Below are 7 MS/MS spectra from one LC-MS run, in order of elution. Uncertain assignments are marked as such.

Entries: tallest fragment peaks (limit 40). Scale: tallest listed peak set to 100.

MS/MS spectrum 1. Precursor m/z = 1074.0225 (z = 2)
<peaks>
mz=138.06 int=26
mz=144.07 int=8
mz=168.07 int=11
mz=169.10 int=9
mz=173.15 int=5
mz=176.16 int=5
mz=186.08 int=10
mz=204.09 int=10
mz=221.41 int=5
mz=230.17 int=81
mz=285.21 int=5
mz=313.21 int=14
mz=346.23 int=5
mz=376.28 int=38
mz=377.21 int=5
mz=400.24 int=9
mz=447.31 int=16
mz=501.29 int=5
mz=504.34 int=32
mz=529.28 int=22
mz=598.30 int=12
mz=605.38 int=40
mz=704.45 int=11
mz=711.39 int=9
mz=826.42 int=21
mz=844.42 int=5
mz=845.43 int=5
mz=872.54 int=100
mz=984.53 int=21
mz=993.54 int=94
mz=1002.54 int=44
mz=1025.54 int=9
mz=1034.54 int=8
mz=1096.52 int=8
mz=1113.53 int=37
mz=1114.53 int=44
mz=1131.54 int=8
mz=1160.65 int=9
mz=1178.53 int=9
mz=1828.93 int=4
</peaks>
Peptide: (tmt)-M(ox)SES(ph)LDTADPAVTGAK(tmt)
Certainty: 45%
Other contenders: (tmt)-M(ox)S(ph)ESLDTADPAVTGAK(tmt) (prob. 35%); (tmt)-M(ox)SESLDT(ph)ADPAVTGAK(tmt) (prob. 10%)
The fragments leave the site open.
Taxon: Mus musculus
Peak assignments, assuming the first:
<peaks>
mz=138.06 int=26 <unknown>
mz=144.07 int=8 <unknown>
mz=168.07 int=11 <unknown>
mz=169.10 int=9 <unknown>
mz=173.15 int=5 <unknown>
mz=176.16 int=5 <unknown>
mz=186.08 int=10 <unknown>
mz=204.09 int=10 <unknown>
mz=221.41 int=5 <unknown>
mz=230.17 int=81 <cleaved tag>
mz=285.21 int=5 <unknown>
mz=313.21 int=14 <unknown>
mz=346.23 int=5 <unknown>
mz=376.28 int=38 <y(1)>
mz=377.21 int=5 <b(1)>
mz=400.24 int=9 <b(2)-CH4SO>
mz=447.31 int=16 <y(2)>
mz=501.29 int=5 <unknown>
mz=504.34 int=32 <y(3)>
mz=529.28 int=22 <b(3)-CH4SO>
mz=598.30 int=12 <unknown>
mz=605.38 int=40 <y(4)>
mz=704.45 int=11 <y(5)>
mz=711.39 int=9 <unknown>
mz=826.42 int=21 <unknown>
mz=844.42 int=5 <unknown>
mz=845.43 int=5 <unknown>
mz=872.54 int=100 <y(7)>
mz=984.53 int=21 <unknown>
mz=993.54 int=94 <unknown>
mz=1002.54 int=44 <unknown>
mz=1025.54 int=9 <unknown>
mz=1034.54 int=8 <unknown>
mz=1096.52 int=8 <unknown>
mz=1113.53 int=37 <unknown>
mz=1114.53 int=44 <unknown>
mz=1131.54 int=8 <unknown>
mz=1160.65 int=9 <unknown>
mz=1178.53 int=9 <unknown>
mz=1828.93 int=4 <unknown>
</peaks>

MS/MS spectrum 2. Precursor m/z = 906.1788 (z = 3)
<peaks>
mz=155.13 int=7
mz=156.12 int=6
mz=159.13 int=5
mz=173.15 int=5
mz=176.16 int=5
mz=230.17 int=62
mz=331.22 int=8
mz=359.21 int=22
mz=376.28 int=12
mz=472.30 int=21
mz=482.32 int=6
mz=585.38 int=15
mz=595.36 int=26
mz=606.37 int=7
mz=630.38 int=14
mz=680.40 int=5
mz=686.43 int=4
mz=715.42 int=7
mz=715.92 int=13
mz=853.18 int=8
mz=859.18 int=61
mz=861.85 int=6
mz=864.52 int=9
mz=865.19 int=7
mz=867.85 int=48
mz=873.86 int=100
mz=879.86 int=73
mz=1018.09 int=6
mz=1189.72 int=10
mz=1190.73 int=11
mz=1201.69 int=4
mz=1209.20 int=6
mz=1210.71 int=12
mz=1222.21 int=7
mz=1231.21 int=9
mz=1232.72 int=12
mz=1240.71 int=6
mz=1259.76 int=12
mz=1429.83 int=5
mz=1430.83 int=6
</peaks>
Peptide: (tmt)-ELITTK(tmt)DTS(ph)PEK(tmt)TEK(tmt)
Certainty: 85%
Other contenders: (tmt)-ELITTK(tmt)DT(ph)SPEK(tmt)TEK(tmt) (prob. 10%)
The fragments leave the site open.
Explained intensity: 38%
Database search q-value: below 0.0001
Taxon: Mus musculus
Peak assignments, assuming the first:
<peaks>
mz=155.13 int=7 <unknown>
mz=156.12 int=6 <unknown>
mz=159.13 int=5 <unknown>
mz=173.15 int=5 <unknown>
mz=176.16 int=5 <unknown>
mz=230.17 int=62 <cleaved tag>
mz=331.22 int=8 <a(1)>
mz=359.21 int=22 <b(1)>
mz=376.28 int=12 <y(1)>
mz=472.30 int=21 <b(2)>
mz=482.32 int=6 <y(4)²⁺>
mz=585.38 int=15 <b(3)>
mz=595.36 int=26 <y(6)²⁺>
mz=606.37 int=7 <y(3)>
mz=630.38 int=14 <b(7)²⁺>
mz=680.40 int=5 <y(8)-H3PO4²⁺>
mz=686.43 int=4 <b(4)>
mz=715.42 int=7 <b(9)-H3PO4²⁺>
mz=715.92 int=13 <unknown>
mz=853.18 int=8 <unknown>
mz=859.18 int=61 <unknown>
mz=861.85 int=6 <unknown>
mz=864.52 int=9 <unknown>
mz=865.19 int=7 <unknown>
mz=867.85 int=48 <unknown>
mz=873.86 int=100 <unknown>
mz=879.86 int=73 <unknown>
mz=1018.09 int=6 <unknown>
mz=1189.72 int=10 <y(6)>
mz=1190.73 int=11 <y(6) iso1>
mz=1201.69 int=4 <unknown>
mz=1209.20 int=6 <unknown>
mz=1210.71 int=12 <unknown>
mz=1222.21 int=7 <unknown>
mz=1231.21 int=9 <unknown>
mz=1232.72 int=12 <unknown>
mz=1240.71 int=6 <unknown>
mz=1259.76 int=12 <b(7)>
mz=1429.83 int=5 <b(9)-H3PO4>
mz=1430.83 int=6 <b(9)-H3PO4 iso1>
</peaks>

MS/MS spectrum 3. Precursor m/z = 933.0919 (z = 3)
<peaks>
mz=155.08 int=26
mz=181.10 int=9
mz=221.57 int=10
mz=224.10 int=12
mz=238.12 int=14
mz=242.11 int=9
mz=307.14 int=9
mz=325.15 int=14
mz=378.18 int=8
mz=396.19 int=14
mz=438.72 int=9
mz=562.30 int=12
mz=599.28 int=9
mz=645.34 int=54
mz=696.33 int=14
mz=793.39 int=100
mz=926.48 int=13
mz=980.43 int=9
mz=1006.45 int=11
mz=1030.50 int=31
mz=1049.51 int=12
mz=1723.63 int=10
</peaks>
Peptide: (tmt)-SGTST(ph)PTTPGSTAITPGT(ph)PPSYSSR
Certainty: 60%
Other contenders: (tmt)-SGTSTPTT(ph)PGSTAITPGT(ph)PPSYSSR (prob. 10%); other (prob. 30%)
The fragments leave the site open.
Peak assignments, assuming the first:
<peaks>
mz=155.08 int=26 <int PG>
mz=181.10 int=9 <unknown>
mz=221.57 int=10 <unknown>
mz=224.10 int=12 <int PGS-H2O>
mz=238.12 int=14 <unknown>
mz=242.11 int=9 <int PGS>
mz=307.14 int=9 <unknown>
mz=325.15 int=14 <unknown>
mz=378.18 int=8 <unknown>
mz=396.19 int=14 <unknown>
mz=438.72 int=9 <y(8)-H3PO4²⁺>
mz=562.30 int=12 <b(4)>
mz=599.28 int=9 <y(5)>
mz=645.34 int=54 <b(5)-H3PO4>
mz=696.33 int=14 <y(6)>
mz=793.39 int=100 <y(7)>
mz=926.48 int=13 <unknown>
mz=980.43 int=9 <unknown>
mz=1006.45 int=11 <unknown>
mz=1030.50 int=31 <y(10)-H3PO4>
mz=1049.51 int=12 <unknown>
mz=1723.63 int=10 <unknown>
</peaks>

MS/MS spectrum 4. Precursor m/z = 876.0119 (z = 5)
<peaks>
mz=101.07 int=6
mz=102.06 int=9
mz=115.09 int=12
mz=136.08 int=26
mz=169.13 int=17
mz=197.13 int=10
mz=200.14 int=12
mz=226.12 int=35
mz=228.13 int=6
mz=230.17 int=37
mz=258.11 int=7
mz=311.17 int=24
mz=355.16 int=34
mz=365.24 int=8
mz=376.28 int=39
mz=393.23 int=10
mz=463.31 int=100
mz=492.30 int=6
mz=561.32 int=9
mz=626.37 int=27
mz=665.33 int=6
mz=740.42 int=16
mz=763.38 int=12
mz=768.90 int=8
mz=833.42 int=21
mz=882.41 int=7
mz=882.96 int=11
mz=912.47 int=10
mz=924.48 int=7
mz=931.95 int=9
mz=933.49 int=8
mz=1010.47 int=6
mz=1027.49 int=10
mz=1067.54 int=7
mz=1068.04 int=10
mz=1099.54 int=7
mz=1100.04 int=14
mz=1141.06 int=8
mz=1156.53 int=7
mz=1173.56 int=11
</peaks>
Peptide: (tmt)-YVS(ph)SDGTEK(tmt)EEVTM(ox)QGM(ox)PQEPVNIEDGDNYSK(tmt)
Certainty: 75%
Other contenders: (tmt)-YVSS(ph)DGTEK(tmt)EEVTM(ox)QGM(ox)PQEPVNIEDGDNYSK(tmt) (prob. 20%)
The fragments leave the site open.
Taxon: Mus musculus
Peak assignments, assuming the first:
<peaks>
mz=101.07 int=6 <immonium Q>
mz=102.06 int=9 <immonium E>
mz=115.09 int=12 <unknown>
mz=136.08 int=26 <immonium Y>
mz=169.13 int=17 <int PV-CO>
mz=197.13 int=10 <int PV>
mz=200.14 int=12 <int NI-CO>
mz=226.12 int=35 <int PQ>
mz=228.13 int=6 <int NI>
mz=230.17 int=37 <cleaved tag>
mz=258.11 int=7 <int QE>
mz=311.17 int=24 <int PVN>
mz=355.16 int=34 <int PQE>
mz=365.24 int=8 <a(1)>
mz=376.28 int=39 <y(1)>
mz=393.23 int=10 <b(1)>
mz=463.31 int=100 <y(2)>
mz=492.30 int=6 <b(2)>
mz=561.32 int=9 <b(3)-H3PO4>
mz=626.37 int=27 <y(3)>
mz=665.33 int=6 <int PQEPVN>
mz=740.42 int=16 <y(4)>
mz=763.38 int=12 <b(5)-H3PO4>
mz=768.90 int=8 <b(10)-H3PO4²⁺>
mz=833.42 int=21 <b(11)-H3PO4²⁺>
mz=882.41 int=7 <b(11)²⁺>
mz=882.96 int=11 <b(12)-H3PO4²⁺>
mz=912.47 int=10 <y(6)>
mz=924.48 int=7 <unknown>
mz=931.95 int=9 <b(12)²⁺>
mz=933.49 int=8 <b(13)-H3PO4²⁺>
mz=1010.47 int=6 <y(7)-NH3>
mz=1027.49 int=10 <y(7)>
mz=1067.54 int=7 <unknown>
mz=1068.04 int=10 <unknown>
mz=1099.54 int=7 <b(16)-H3PO4²⁺>
mz=1100.04 int=14 <b(16)-H3PO4²⁺ iso1>
mz=1141.06 int=8 <unknown>
mz=1156.53 int=7 <y(8)>
mz=1173.56 int=11 <unknown>
</peaks>

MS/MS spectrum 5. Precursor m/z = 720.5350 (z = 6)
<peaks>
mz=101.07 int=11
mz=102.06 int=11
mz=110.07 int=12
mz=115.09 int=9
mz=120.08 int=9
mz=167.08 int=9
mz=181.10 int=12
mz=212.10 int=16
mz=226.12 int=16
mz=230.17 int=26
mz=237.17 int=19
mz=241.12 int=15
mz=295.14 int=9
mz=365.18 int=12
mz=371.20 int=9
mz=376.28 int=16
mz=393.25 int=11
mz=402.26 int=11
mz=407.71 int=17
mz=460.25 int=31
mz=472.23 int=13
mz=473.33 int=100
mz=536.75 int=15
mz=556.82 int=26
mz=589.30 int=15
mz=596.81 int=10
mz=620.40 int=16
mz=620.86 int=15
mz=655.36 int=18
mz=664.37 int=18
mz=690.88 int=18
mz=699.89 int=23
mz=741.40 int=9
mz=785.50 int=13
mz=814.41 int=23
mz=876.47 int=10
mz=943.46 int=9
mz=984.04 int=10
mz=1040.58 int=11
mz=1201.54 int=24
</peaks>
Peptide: (tmt)-EK(tmt)S(ph)PPDQSAVPNTPPST(ph)PVK(tmt)LEEDLPQEPTSR
Certainty: 30%
Other contenders: (tmt)-EK(tmt)S(ph)PPDQSAVPNT(ph)PPSTPVK(tmt)LEEDLPQEPTSR (prob. 25%); (tmt)-EK(tmt)SPPDQSAVPNT(ph)PPST(ph)PVK(tmt)LEEDLPQEPTSR (prob. 10%); (tmt)-EK(tmt)S(ph)PPDQSAVPNTPPS(ph)TPVK(tmt)LEEDLPQEPTSR (prob. 10%); other (prob. 25%)
The fragments leave the site open.
Peak assignments, assuming the first:
<peaks>
mz=101.07 int=11 <immonium Q>
mz=102.06 int=11 <immonium E>
mz=110.07 int=12 <unknown>
mz=115.09 int=9 <unknown>
mz=120.08 int=9 <unknown>
mz=167.08 int=9 <unknown>
mz=181.10 int=12 <unknown>
mz=212.10 int=16 <unknown>
mz=226.12 int=16 <unknown>
mz=230.17 int=26 <cleaved tag>
mz=237.17 int=19 <unknown>
mz=241.12 int=15 <unknown>
mz=295.14 int=9 <unknown>
mz=365.18 int=12 <unknown>
mz=371.20 int=9 <unknown>
mz=376.28 int=16 <unknown>
mz=393.25 int=11 <b(3)-H3PO4²⁺>
mz=402.26 int=11 <unknown>
mz=407.71 int=17 <y(7)²⁺>
mz=460.25 int=31 <y(4)>
mz=472.23 int=13 <unknown>
mz=473.33 int=100 <unknown>
mz=536.75 int=15 <unknown>
mz=556.82 int=26 <unknown>
mz=589.30 int=15 <y(5)>
mz=596.81 int=10 <b(6)²⁺>
mz=620.40 int=16 <unknown>
mz=620.86 int=15 <unknown>
mz=655.36 int=18 <b(8)-H3PO4²⁺>
mz=664.37 int=18 <unknown>
mz=690.88 int=18 <b(9)-H3PO4²⁺>
mz=699.89 int=23 <unknown>
mz=741.40 int=9 <unknown>
mz=785.50 int=13 <b(3)-H3PO4>
mz=814.41 int=23 <y(7)>
mz=876.47 int=10 <unknown>
mz=943.46 int=9 <unknown>
mz=984.04 int=10 <y(15)²⁺>
mz=1040.58 int=11 <unknown>
mz=1201.54 int=24 <unknown>
</peaks>

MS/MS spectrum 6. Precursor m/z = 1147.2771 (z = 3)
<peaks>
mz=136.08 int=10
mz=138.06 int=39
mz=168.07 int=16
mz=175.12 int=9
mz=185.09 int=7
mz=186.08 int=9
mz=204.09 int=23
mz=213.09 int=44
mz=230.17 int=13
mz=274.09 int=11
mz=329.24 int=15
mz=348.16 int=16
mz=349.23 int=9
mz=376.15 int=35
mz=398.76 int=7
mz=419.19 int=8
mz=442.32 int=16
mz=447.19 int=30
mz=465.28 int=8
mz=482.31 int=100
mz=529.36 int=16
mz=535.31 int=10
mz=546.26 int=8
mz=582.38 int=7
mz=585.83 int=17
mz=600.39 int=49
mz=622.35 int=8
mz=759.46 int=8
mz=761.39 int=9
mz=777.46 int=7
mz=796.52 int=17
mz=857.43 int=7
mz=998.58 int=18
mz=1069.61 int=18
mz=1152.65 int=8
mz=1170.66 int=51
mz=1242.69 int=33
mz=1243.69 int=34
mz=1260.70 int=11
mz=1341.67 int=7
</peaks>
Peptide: (tmt)-VISAPVSDATPDYAVVTALPPTSTPPT(ph)PPLR
Certainty: 40%
Other contenders: (tmt)-VISAPVSDATPDY(ph)AVVTALPPTSTPPTPPLR (prob. 15%); (tmt)-VISAPVSDATPDYAVVTALPPTST(ph)PPTPPLR (prob. 15%); (tmt)-VISAPVSDATPDYAVVT(ph)ALPPTSTPPTPPLR (prob. 5%); other (prob. 25%)
The fragments leave the site open.
Taxon: Mus musculus
Peak assignments, assuming the first:
<peaks>
mz=136.08 int=10 <immonium Y>
mz=138.06 int=39 <unknown>
mz=168.07 int=16 <unknown>
mz=175.12 int=9 <y(1)>
mz=185.09 int=7 <int PD-CO>
mz=186.08 int=9 <unknown>
mz=204.09 int=23 <unknown>
mz=213.09 int=44 <int PD>
mz=230.17 int=13 <cleaved tag>
mz=274.09 int=11 <unknown>
mz=329.24 int=15 <b(1)>
mz=348.16 int=16 <unknown>
mz=349.23 int=9 <unknown>
mz=376.15 int=35 <int PDY>
mz=398.76 int=7 <unknown>
mz=419.19 int=8 <unknown>
mz=442.32 int=16 <b(2)>
mz=447.19 int=30 <int PDYA>
mz=465.28 int=8 <y(4)-NH3>
mz=482.31 int=100 <y(4)>
mz=529.36 int=16 <b(3)>
mz=535.31 int=10 <unknown>
mz=546.26 int=8 <int PDYAV>
mz=582.38 int=7 <b(4)-H2O>
mz=585.83 int=17 <unknown>
mz=600.39 int=49 <b(4)>
mz=622.35 int=8 <unknown>
mz=759.46 int=8 <y(7)-H3PO4>
mz=761.39 int=9 <unknown>
mz=777.46 int=7 <unknown>
mz=796.52 int=17 <b(6)>
mz=857.43 int=7 <y(7)>
mz=998.58 int=18 <b(8)>
mz=1069.61 int=18 <b(9)>
mz=1152.65 int=8 <b(10)-H2O>
mz=1170.66 int=51 <b(10)>
mz=1242.69 int=33 <y(12)-H3PO4>
mz=1243.69 int=34 <y(12)-H3PO4 iso1>
mz=1260.70 int=11 <unknown>
mz=1341.67 int=7 <unknown>
</peaks>

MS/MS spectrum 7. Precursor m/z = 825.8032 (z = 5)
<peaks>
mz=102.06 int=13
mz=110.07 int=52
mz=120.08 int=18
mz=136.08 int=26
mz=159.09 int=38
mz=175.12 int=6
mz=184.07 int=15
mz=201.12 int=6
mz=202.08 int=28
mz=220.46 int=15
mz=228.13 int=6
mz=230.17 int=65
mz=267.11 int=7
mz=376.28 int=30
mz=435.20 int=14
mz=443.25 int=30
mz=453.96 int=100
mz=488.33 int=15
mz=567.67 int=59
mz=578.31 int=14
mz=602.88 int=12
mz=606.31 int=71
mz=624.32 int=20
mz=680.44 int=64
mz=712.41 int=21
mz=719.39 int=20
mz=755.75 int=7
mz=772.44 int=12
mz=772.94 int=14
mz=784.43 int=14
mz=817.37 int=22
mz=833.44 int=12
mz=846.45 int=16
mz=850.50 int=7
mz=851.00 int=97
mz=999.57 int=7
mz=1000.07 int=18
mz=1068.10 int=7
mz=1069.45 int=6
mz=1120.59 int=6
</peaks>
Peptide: (tmt)-SGS(ph)YLNSSINSAWSEHS(ph)LDPEDIRDELK(tmt)K(tmt)
Certainty: 60%
Other contenders: (tmt)-S(ph)GSYLNSSINSAWSEHS(ph)LDPEDIRDELK(tmt)K(tmt) (prob. 15%); other (prob. 25%)
The fragments leave the site open.
Peak assignments, assuming the first:
<peaks>
mz=102.06 int=13 <immonium E>
mz=110.07 int=52 <immonium H>
mz=120.08 int=18 <unknown>
mz=136.08 int=26 <immonium Y>
mz=159.09 int=38 <immonium W>
mz=175.12 int=6 <unknown>
mz=184.07 int=15 <int NS-H2O>
mz=201.12 int=6 <int SI>
mz=202.08 int=28 <int NS>
mz=220.46 int=15 <unknown>
mz=228.13 int=6 <int LN>
mz=230.17 int=65 <cleaved tag>
mz=267.11 int=7 <int EH>
mz=376.28 int=30 <y(1)>
mz=435.20 int=14 <unknown>
mz=443.25 int=30 <b(3)-H3PO4>
mz=453.96 int=100 <y(7)³⁺>
mz=488.33 int=15 <y(4)²⁺>
mz=567.67 int=59 <y(10)³⁺>
mz=578.31 int=14 <unknown>
mz=602.88 int=12 <unknown>
mz=606.31 int=71 <b(4)-H3PO4>
mz=624.32 int=20 <unknown>
mz=680.44 int=64 <y(7)²⁺>
mz=712.41 int=21 <unknown>
mz=719.39 int=20 <b(5)-H3PO4>
mz=755.75 int=7 <unknown>
mz=772.44 int=12 <unknown>
mz=772.94 int=14 <unknown>
mz=784.43 int=14 <unknown>
mz=817.37 int=22 <b(5)>
mz=833.44 int=12 <b(6)-H3PO4>
mz=846.45 int=16 <unknown>
mz=850.50 int=7 <unknown>
mz=851.00 int=97 <y(10)²⁺>
mz=999.57 int=7 <y(13)-H3PO4²⁺>
mz=1000.07 int=18 <unknown>
mz=1068.10 int=7 <y(14)-H3PO4²⁺>
mz=1069.45 int=6 <unknown>
mz=1120.59 int=6 <b(9)-H3PO4>
</peaks>

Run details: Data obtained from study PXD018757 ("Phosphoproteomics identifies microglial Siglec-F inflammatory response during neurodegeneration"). The sample originates from Mus musculus. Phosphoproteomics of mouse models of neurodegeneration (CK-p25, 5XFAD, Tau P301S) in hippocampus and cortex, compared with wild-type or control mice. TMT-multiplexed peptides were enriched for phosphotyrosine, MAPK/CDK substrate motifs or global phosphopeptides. Sample conditions: method: TMT labelled, phosphopeptide enrichment, LC-MS/MS. The peptides come from proteins digested with trypsin. For these spectra the fragmentation method was HCD.